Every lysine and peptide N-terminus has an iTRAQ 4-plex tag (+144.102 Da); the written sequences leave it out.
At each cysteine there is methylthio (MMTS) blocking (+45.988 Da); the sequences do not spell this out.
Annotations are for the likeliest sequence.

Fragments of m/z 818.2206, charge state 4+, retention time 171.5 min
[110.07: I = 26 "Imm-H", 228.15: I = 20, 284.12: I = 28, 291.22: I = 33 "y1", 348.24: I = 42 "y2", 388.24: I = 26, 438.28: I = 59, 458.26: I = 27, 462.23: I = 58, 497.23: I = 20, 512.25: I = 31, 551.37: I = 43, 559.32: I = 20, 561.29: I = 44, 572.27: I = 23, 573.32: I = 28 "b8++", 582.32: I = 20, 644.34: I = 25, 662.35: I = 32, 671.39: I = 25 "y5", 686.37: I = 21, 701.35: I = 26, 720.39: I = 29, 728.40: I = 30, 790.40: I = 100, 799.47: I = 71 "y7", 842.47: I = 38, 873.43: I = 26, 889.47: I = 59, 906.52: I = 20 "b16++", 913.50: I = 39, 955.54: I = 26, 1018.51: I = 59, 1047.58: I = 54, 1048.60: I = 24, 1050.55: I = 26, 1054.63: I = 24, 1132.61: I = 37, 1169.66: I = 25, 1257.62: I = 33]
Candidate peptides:
1. SLADKVDQLVVGGGIANTFILAAGHSVGK - tentative, 60%
Measured neutral mass: 3268.853 Da

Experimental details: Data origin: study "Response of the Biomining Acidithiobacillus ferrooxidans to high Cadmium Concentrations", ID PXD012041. Sampled organism(s): Acidithiobacillus ferrooxidans ATCC 53993. Conditions of this sample: strain: ATCC 53993; material: cells; itraq mix: control (114), adapted to 100 mM CdSO4 (115), 60 min shock in 75 mM CdSO4 (116). Digested with trypsin. Data acquired on TripleTOF 5600.